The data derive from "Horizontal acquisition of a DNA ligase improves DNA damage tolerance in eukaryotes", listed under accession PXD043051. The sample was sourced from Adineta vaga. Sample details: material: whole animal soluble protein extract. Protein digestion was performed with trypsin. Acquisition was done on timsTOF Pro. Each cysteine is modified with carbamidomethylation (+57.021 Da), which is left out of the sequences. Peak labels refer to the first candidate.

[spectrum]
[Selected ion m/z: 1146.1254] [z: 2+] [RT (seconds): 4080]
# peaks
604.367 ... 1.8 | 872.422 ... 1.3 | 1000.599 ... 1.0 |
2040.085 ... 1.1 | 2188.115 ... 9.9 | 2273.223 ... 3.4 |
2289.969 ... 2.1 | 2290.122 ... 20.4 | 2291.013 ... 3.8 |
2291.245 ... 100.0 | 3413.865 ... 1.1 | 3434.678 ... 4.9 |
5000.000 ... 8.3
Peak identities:
y6 604.367
y10 1000.599
b8 872.422
b20-H2O 2040.085
parent 2291.245
ID: INGSMIQQFSGKPVSIIGTVSK
Reliability: 0.60
Observed mass: 2290.236 Da